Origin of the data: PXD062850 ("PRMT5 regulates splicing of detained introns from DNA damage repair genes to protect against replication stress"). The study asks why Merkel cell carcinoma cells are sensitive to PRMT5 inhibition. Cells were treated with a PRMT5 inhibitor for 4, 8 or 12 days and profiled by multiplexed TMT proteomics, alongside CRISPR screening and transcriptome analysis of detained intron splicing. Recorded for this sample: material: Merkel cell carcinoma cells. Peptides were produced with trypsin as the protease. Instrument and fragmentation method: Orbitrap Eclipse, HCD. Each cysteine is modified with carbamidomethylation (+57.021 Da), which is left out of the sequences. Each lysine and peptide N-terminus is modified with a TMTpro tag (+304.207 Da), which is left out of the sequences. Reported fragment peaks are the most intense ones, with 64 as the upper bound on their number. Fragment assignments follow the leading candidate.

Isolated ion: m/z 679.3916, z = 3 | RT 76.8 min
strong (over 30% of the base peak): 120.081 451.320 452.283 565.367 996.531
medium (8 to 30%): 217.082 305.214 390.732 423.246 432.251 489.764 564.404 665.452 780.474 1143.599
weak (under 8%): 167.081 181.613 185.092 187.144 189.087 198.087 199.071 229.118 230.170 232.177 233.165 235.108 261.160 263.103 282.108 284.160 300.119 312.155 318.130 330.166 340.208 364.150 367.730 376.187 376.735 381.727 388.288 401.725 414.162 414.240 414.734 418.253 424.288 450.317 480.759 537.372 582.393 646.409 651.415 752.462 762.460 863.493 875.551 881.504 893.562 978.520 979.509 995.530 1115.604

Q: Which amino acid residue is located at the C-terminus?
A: Residue: lysine (K).

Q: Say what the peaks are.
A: 120.081 -> Imm-F; 189.087 -> internal-TD-CO; 199.071 -> internal-TD-H2O; 217.082 -> internal-TD; 229.118 -> internal-LD; 233.165 -> internal-FL-CO; 235.108 -> internal-DF-CO; 261.160 -> internal-FL; 263.103 -> internal-DF; 300.119 -> internal-TTD-H2O; 305.214 -> intact tag; 312.155 -> internal-LDT-H2O; 318.130 -> internal-TTD; 330.166 -> internal-LDT; 364.150 -> internal-TDF; 376.187 -> internal-DFL; 424.288 -> a1+; 451.320 -> y1+; 452.283 -> b1+; 537.372 -> a2+; 564.404 -> y2+; 565.367 -> b2+; 651.415 -> a3+; 665.452 -> y3+; 780.474 -> y4+; 863.493 -> b5-H2O+; 875.551 -> y5-H2O+; 881.504 -> b5+; 893.562 -> y5+; 978.520 -> b6-H2O+; 979.509 -> b6-NH3+; 996.531 -> b6+; 1115.604 -> a7+; 1143.599 -> b7+

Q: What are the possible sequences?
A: FLNTTDFLDTIK
How sure: 99%